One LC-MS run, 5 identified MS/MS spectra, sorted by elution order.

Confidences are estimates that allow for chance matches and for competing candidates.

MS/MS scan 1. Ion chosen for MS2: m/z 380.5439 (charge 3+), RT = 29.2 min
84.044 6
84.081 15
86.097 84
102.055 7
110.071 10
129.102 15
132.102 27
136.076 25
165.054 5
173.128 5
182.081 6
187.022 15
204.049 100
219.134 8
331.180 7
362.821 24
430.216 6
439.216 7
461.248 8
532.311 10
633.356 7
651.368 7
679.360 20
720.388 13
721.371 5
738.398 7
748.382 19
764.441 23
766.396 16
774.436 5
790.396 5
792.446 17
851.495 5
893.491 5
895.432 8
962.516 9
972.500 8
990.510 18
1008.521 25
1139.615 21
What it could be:
1. RQKHEIESL, probability 0.99
Mods: none; Chemical formula: C48H82N16O16; Monoisotopic mass: 1138.6095 Da; Taxon: Homo sapiens; Observed mass: 1138.610 Da; Residues whose order the peaks leave open: R1-E5
Peak assignments: 132.10 (y1); 219.13 (y2); 679.36 (b5); 792.45 (b6); 461.25 (b7++); 1008.52 (b8); 532.31 (b4-H2O); 331.18 (b5-H2O++); 774.44 (b6-H2O); 990.51 (b8-H2O); 651.37 (a5); 1139.62 (prec); 84.04 (imm(E-H2O)); 84.08 (imm(K-NH3)); 86.10 (imm(L/I)); 102.06 (imm(E)); 110.07 (imm(H))

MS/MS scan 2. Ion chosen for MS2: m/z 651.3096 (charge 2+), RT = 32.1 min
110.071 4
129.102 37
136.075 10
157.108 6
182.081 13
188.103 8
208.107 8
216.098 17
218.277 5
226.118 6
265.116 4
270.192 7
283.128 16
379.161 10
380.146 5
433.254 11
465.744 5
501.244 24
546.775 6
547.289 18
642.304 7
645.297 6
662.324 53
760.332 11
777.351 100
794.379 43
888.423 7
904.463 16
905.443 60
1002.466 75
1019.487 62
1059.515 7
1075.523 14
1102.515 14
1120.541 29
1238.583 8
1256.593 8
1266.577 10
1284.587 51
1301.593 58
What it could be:
1. RIYNDDKNTY, probability 0.99
Mods: none; Chemical formula: C56H84N16O20; Monoisotopic mass: 1300.6048 Da; Taxon: Homo sapiens; Observed mass: 1300.605 Da; Residues whose order the peaks leave open: R1-I2, N4-D5
Peak assignments: 182.08 (y1); 283.13 (y2); 270.19 (b2); 433.25 (b3); 662.32 (b5); 777.35 (b6); 905.44 (b7); 1019.49 (b8); 1120.54 (b9); 265.12 (y2-H2O); 379.16 (y3-H2O); 380.15 (y3-NH3); 645.30 (b5-NH3); 760.33 (b6-NH3); 888.42 (b7-NH3); 1002.47 (b8-NH3); 501.24 (b8-H2O++); 1102.52 (b9-H2O); 642.30 (prec-H2O++); 188.10 (int(NT-CO)); 216.10 (int(NT)); 136.08 (imm(Y))

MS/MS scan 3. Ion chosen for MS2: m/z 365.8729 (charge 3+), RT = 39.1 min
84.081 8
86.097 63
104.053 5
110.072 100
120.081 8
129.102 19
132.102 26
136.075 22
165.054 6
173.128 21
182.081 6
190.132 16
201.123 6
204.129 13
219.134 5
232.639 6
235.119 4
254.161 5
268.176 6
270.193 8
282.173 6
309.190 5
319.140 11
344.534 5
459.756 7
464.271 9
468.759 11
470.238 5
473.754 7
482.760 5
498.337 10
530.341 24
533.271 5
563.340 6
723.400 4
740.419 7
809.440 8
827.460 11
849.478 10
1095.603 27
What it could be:
1. RIHGVLTHY, probability 0.99
Mods: none; Chemical formula: C50H78N16O12; Monoisotopic mass: 1094.5985 Da; Taxon: Homo sapiens; Observed mass: 1094.597 Da; Residues whose order the peaks leave open: R1-I2, L6-T7
Peak assignments: 182.08 (y1); 319.14 (y2); 533.27 (y4); 270.19 (b2); 204.13 (b3++); 464.27 (b4); 232.64 (b4++); 563.34 (b5); 282.17 (b5++); 1095.60 (prec); 86.10 (imm(L/I)); 110.07 (imm(H)); 136.08 (imm(Y))

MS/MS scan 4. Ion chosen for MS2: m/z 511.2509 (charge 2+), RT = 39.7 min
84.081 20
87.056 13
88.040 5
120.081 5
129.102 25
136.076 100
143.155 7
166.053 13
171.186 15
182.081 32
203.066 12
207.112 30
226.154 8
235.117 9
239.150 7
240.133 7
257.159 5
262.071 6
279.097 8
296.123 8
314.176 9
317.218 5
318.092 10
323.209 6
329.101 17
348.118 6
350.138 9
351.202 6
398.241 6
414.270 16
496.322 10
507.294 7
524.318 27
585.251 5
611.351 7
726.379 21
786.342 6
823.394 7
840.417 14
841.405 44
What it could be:
1. KQGPISDNY, probability 0.99
Mods: none; Chemical formula: C44H68N12O16; Monoisotopic mass: 1020.4876 Da; Taxon: Homo sapiens; Observed mass: 1020.487 Da; Residues whose order the peaks leave open: K1-Q2, P4-I5
Peak assignments: 182.08 (y1); 296.12 (y2); 257.16 (b2); 314.18 (b3); 524.32 (b5); 611.35 (b6); 726.38 (b7); 840.42 (b8); 279.10 (y2-NH3); 239.15 (b2-H2O); 240.13 (b2-NH3); 507.29 (b5-NH3); 823.39 (b8-NH3); 496.32 (a5); 203.07 (int(SD)); 84.08 (imm(K-NH3)); 87.06 (imm(N)); 88.04 (imm(D)); 136.08 (imm(Y))

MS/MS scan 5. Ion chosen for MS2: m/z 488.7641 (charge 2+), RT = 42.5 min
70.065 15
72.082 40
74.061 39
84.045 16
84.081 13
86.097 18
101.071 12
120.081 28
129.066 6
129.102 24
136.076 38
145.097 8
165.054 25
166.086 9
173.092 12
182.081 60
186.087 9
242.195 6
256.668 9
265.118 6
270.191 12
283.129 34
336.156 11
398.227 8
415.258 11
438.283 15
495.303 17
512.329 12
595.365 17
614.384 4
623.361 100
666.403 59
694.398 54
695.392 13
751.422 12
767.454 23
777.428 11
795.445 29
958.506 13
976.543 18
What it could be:
1. RLPAGQATY, probability 0.99
Mods: none; Chemical formula: C43H69N13O13; Monoisotopic mass: 975.5138 Da; Taxon: Homo sapiens; Observed mass: 975.514 Da; Residues whose order the peaks leave open: R1-L2, P3-A4
Peak assignments: 182.08 (y1); 283.13 (y2); 270.19 (b2); 438.28 (b4); 495.30 (b5); 623.36 (b6); 694.40 (b7); 795.45 (b8); 398.23 (b8++); 265.12 (y2-H2O); 336.16 (y3-H2O); 777.43 (b8-H2O); 242.20 (a2); 595.37 (a6); 666.40 (a7); 767.45 (a8); 129.07 (int(AG)); 145.10 (int(AT-CO)); 173.09 (int(AT)); 186.09 (int(GQ)); 70.07 (imm(P)); 74.06 (imm(T)); 84.05 (imm(Q-NH3)); 86.10 (imm(L/I)); 101.07 (imm(Q)); 136.08 (imm(Y))

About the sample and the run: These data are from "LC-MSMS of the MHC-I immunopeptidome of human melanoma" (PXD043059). Species sampled: Homo sapiens. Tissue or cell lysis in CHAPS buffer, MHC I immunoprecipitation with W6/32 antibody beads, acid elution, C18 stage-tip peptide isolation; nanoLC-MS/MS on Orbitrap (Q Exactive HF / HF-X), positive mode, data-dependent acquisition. Sample details: extract: MHC class I immunoprecipitated peptides. Protease digestion: not performed.